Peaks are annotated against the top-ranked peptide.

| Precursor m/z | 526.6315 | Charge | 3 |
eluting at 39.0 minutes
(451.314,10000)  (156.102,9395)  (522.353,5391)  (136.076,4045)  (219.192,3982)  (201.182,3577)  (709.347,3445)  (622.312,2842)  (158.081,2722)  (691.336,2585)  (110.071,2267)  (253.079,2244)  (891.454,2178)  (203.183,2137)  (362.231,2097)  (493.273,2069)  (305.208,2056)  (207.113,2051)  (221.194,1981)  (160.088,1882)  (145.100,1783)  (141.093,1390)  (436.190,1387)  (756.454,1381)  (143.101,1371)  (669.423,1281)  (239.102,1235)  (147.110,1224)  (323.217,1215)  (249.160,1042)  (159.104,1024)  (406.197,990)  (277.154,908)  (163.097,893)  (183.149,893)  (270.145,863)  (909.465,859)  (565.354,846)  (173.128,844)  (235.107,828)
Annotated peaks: 451.314: y(1), 522.353: y(2), 669.423: y(3), 756.454: y(4), 362.231: b(1), 493.273: b(2), 622.312: b(3), 709.347: b(4), 909.465: b(6), 691.336: b(4)-H2O, 891.454: b(6)-H2O
Possible peptides: {"[iTRAQ8plex]-GMESLSFAK[iTRAQ8plex]": 0.99}
Modified residues: an iTRAQ 8-plex tag on the N-terminus and an iTRAQ 8-plex tag on K9
Molecular formula: C56[13C]14H116N16[15N]2O20S
Calculated mass: 1576.8744 Da
Mass error: -1.1 ppm
Explained intensity: 37%
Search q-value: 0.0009
Protein match: Protein hu-li tai shao (C7M84_000625, A0A423TVY7)
Taxon: Penaeus vannamei
Order taken from the database: none

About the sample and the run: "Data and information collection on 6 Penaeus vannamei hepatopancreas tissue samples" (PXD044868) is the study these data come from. Derived from Penaeus vannamei. Recorded for this sample: material: hepatopancreas; treatment: white spot syndrome virus infection; time: 12 h post infection. The protein sample was treated with trypsin for digestion. Recorded on Q Exactive HF.